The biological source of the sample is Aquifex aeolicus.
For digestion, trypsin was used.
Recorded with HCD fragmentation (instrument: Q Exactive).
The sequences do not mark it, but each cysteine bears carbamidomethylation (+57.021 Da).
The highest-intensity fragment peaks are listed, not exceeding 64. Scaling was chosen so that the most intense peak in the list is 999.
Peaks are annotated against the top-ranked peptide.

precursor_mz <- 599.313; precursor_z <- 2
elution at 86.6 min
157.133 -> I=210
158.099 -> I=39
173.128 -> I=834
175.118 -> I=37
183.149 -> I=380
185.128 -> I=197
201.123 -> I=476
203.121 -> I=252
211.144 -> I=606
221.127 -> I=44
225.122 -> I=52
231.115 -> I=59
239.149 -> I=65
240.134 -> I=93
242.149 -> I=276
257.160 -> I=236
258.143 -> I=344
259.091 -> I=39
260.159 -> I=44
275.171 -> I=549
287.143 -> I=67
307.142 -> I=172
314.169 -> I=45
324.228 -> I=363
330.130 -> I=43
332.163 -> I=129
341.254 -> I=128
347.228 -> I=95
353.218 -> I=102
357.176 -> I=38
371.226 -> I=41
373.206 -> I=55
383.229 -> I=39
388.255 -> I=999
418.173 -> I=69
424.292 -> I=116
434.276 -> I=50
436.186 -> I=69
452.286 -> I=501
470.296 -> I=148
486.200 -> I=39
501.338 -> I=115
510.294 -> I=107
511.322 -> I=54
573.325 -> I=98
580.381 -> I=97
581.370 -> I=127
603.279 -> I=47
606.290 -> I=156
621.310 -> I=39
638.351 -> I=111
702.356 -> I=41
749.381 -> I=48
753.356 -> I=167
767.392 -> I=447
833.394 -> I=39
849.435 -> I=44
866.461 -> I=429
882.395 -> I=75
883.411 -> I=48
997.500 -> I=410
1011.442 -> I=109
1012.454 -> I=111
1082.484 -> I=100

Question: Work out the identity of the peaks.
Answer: [(347.23, "y3 +TVK"), (510.29, "y4 +Y"), (638.35, "y5 +Q"), (767.39, "y6 +E"), (866.46, "y7 +V"), (997.50, "y8 +M"), (201.12, "b2 +SL"), (332.16, "b3 +M"), (749.38, "y6-H2O"), (849.44, "y7-NH3"), (173.13, "a2"), (357.18, "int(VEQ)")]

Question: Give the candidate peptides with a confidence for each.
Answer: SLMVEQYTVK (very high)
Further peaks fit a co-eluting peptide: LAEEFGLECK, charge 2, m/z 598.29; its peaks: b2 185.13, y2 307.14, b3 314.17, y3 436.19, y5 606.29, y6 753.36, y8 1011.44, y9 1082.48